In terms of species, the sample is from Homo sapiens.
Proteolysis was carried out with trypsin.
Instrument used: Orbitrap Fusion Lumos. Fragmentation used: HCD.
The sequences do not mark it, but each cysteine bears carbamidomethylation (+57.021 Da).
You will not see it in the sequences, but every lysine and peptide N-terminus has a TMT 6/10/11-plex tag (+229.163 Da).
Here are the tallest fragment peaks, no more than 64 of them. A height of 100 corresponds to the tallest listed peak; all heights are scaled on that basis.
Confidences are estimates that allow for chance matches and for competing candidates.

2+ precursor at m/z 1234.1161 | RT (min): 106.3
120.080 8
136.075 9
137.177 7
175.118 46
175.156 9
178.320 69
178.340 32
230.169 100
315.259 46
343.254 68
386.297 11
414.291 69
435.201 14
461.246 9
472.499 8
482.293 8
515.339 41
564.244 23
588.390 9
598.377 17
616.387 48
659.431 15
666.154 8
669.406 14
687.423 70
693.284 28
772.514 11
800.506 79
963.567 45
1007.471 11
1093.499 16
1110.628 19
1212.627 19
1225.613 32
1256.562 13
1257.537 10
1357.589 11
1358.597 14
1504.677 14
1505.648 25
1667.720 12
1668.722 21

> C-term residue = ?
That is arginine (R).

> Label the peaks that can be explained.
y1 (175.118); y3 (435.201); y4 (564.244); y5 (693.284); y11 (1357.589); y12 (1504.677); y13 (1667.720); b1 (343.254); b2 (414.291); b3 (515.339); b4 (616.387); b5 (687.423); b6 (800.506); b7 (963.567); b8 (1110.628); b4-H2O (598.377); b5-H2O (669.406); a1 (315.259); a2 (386.297); a4 (588.390); a5 (659.431); a6 (772.514); precursor-NH3++ (1225.613); Imm-F (120.080); Imm-Y (136.075); intact tag (230.169); y11 isotope (1358.597); y13 isotope (1668.722)

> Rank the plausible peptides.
{"LATTALYFTYSALEEEMER": "99%"}

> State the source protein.
Heme oxygenase 2 (HMOX2, P30519), residues 69 to 87.